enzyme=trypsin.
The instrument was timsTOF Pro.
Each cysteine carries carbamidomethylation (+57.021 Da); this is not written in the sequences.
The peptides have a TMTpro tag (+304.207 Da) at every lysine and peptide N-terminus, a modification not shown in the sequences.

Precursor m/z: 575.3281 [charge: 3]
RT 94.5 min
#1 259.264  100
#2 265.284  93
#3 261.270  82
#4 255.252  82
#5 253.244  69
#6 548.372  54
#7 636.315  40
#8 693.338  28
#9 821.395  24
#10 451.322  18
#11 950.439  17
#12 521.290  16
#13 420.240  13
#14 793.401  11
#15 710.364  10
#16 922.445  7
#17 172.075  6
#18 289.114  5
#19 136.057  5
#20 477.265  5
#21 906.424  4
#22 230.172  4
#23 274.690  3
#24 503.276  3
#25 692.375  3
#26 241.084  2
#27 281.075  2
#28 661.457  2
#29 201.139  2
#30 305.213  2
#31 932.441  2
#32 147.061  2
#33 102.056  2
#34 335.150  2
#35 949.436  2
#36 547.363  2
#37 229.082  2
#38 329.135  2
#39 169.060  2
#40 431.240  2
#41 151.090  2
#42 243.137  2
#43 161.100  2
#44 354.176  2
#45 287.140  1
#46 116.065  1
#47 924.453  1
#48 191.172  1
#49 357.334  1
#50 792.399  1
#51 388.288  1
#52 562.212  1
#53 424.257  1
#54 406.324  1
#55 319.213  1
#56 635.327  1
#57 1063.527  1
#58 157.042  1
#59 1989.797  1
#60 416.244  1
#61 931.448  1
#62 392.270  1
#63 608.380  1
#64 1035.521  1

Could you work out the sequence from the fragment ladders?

The precursor ion at m/z 575.3281 carries charge 3+, so its neutral mass is 1722.962 Da.

y series (read from the C-terminus; start 19.018, water plus a proton):
y1 451.322: +432.304 = K(+304.21)
y2 548.372: +97.050 = P
y3 661.457: +113.085 = L/I
MH+ exceeds the last y ion by 1062.51, corresponding to an unresolved gap

Reading the b ions from the N-terminus, with a proton (1.007) as the start:
b1 420.240: +419.233 = D with the terminal +304.21
b2 521.290: +101.050 = T
b3 636.315: +115.025 = D
b4 693.338: +57.023 = G
b5 821.395: +128.057 = Q
b6 950.439: +129.044 = E
b7 1063.527: +113.088 = L/I
Delta mass, final b ion to full peptide (MH+ minus water): 642.43 = an unresolved gap

Record: peptide DTDGQELLPK, matched; mass 1722.965 Da, calculated. The steps do not tell L from I, so the letters chosen there are not shown by the ladders.

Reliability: 99%
Peak labels: 451.322 (y1), 548.372 (y2), 274.690 (y2²⁺), 661.457 (y3), 420.240 (b1), 521.290 (b2), 636.315 (b3), 693.338 (b4), 821.395 (b5), 950.439 (b6), 1063.527 (b7), 503.276 (b2-H2O), 793.401 (a5), 922.445 (a6), 1035.521 (a7), 102.056 (imm(E)), 305.213 (intact tag)